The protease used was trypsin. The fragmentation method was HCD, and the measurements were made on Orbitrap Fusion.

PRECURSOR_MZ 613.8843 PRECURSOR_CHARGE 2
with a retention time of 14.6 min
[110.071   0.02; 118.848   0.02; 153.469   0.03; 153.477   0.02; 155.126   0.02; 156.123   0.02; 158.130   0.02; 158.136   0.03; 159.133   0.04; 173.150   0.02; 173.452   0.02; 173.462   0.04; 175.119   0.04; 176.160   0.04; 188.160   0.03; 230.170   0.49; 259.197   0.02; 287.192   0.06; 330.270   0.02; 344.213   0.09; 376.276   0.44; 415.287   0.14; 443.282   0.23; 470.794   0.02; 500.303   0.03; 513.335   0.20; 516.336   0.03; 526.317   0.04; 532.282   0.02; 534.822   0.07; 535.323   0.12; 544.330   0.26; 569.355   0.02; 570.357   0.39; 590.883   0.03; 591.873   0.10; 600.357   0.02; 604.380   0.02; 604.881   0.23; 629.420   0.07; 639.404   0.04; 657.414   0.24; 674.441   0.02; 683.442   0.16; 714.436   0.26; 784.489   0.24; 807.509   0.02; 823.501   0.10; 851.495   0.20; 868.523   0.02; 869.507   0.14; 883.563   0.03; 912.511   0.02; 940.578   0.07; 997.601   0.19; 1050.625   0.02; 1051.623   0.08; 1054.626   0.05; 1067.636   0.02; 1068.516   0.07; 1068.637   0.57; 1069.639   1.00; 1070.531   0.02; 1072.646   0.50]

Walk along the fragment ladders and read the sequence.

The precursor sits at m/z 613.8843 with charge 2+, so the neutral mass is 1225.754 Da.

y ions, from the C-terminus, starting at water plus a proton (19.018):
y1 376.276: +357.258 = K(+229.16)
y2 513.335: +137.059 = H
y3 570.357: +57.022 = G
y4 683.442: +113.085 = L/I
y5 784.489: +101.047 = T
y6 883.563: +99.074 = V
y7 940.578: +57.015 = G
Beyond the last y ion, up to the whole peptide (MH+): 286.18 = G with the terminal +229.16

b ladder, read from the N-terminal end, beginning with a proton (1.007):
b1 287.192: +286.185 = G with the terminal +229.16
b2 344.213: +57.021 = G
b3 443.282: +99.069 = V
b4 544.330: +101.048 = T
b5 657.414: +113.084 = L/I
b6 714.436: +57.022 = G
b7 851.495: +137.059 = H
Between the last b ion and the whole peptide (MH+ - H2O): 357.26 = K(+229.16)

The matching sequence is [+229.1629]-GGVTLGHK[+229.1629], which has a calculated mass of 1225.755 Da. The ladders do not distinguish L from I.

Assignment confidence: 99%
Marked peaks: {"376.276": "y1", "513.335": "y2", "570.357": "y3", "683.442": "y4", "784.489": "y5", "883.563": "y6", "940.578": "y7", "470.794": "y7++", "287.192": "b1", "344.213": "b2", "443.282": "b3", "544.330": "b4", "657.414": "b5", "714.436": "b6", "851.495": "b7", "526.317": "b4-H2O", "639.404": "b5-H2O", "259.197": "a1", "415.287": "a3", "516.336": "a4", "629.420": "a5", "823.501": "a7", "604.881": "precursor-H2O++", "110.071": "imm(H)", "230.170": "cleaved tag"}